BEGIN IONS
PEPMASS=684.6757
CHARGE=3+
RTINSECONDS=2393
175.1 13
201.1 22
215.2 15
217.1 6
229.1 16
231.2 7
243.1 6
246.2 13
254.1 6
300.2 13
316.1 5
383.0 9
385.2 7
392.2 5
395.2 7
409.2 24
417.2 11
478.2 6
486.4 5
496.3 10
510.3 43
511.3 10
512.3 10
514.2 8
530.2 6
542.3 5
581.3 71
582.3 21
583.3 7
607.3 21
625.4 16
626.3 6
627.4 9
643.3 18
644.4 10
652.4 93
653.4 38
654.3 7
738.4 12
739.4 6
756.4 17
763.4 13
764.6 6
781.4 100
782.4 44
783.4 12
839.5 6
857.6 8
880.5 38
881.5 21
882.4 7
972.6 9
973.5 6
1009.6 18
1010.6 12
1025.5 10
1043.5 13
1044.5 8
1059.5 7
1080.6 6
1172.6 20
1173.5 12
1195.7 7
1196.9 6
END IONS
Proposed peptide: ELGLTEITDAEVEAATYAR (99%)
Mods: none
Chemical formula: C88H142N22O34
Monoisotopic mass: 2051.0059 Da
Precursor error: -0.3 ppm
Backbone bonds with an ion: 16 of 18
Order not shown by the fragments: E1-L2, L4-T5
Assignments: y1 175.1 | a2 215.2 | y2-17 229.1 | b2 243.1 | y2 246.2 | b3 300.2 | y3-17 392.2 | b4-18 395.2 | y3 409.2 | b5-18 or y9-18^2 496.3 | y4 510.3 | y4 13C 511.3 | b5 514.2 | y5 581.3 | y5 13C 582.3 | b6-18 625.4 | b6-18 13C 626.3 | b12-18^2 627.4 | b6 643.3 | y6 652.4 | y6 13C 653.4 | b7-18 738.4 | b7-18 13C 739.4 | b7 756.4 | y7 781.4 | y7 13C 782.4 | b8-18 839.5 | b8 857.6 | y8 880.5 | y8 13C 881.5 | b9 972.6 | b9 13C 973.5 | y9 1009.6 | y9 13C 1010.6 | b10-18 1025.5 | b10 1043.5 | b10 13C 1044.5 | y10 1080.6 | b11 1172.6 | b11 13C 1173.5 | y11 1195.7

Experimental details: The sample: organism: enrichment culture (Acetobacterium wieringae and Comamonas sp.); material: cells; medium: H2/bicarbonate minimal medium; treatment: isoprene; time: 10 days. The proteins were cleaved with trypsin. Data were collected with HCD fragmentation on Orbitrap Fusion Lumos. Low-resolution MS/MS; allow 0.5 m/z on fragment masses.